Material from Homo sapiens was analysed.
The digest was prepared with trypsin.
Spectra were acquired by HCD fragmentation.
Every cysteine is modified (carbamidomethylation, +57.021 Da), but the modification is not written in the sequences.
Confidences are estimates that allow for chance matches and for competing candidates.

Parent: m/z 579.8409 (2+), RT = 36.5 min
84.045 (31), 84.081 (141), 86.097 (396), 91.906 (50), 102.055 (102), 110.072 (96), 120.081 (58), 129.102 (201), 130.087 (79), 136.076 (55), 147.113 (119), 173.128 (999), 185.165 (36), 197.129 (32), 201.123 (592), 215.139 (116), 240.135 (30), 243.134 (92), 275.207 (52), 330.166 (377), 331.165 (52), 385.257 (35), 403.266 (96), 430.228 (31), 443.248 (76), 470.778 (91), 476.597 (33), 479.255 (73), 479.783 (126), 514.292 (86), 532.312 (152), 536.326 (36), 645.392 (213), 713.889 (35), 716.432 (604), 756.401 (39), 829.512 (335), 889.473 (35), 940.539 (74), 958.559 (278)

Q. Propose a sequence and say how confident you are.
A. SLEIAIEQKK (confidence 99%)

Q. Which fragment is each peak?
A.
147.113  y1
275.207  y2
403.266  y3
532.312  y4
645.392  y5
716.432  y6
829.512  y7
958.559  y8
479.783  y8++
536.326  y9++
201.123  b2
330.166  b3
443.248  b4
514.292  b5
129.102  y1-H2O
130.087  y1-NH3
385.257  y3-H2O
940.539  y8-H2O
470.778  y8-H2O++
173.128  a2
215.139  int LE-CO
243.134  int LE
84.045  immonium E-H2O
84.081  immonium K-NH3
86.097  immonium L/I
102.055  immonium E

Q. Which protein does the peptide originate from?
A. ERC protein 2 (ERC2, O15083), residues 666 to 675.

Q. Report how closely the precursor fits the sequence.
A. Calc. m/z 579.8401, error +1.4 ppm.

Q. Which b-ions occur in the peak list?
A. b2, b3, b4 and b5.

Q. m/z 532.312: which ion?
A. m/z 532.312 corresponds to y4, i.e. the last 4 residues (EQKK), charge 1+.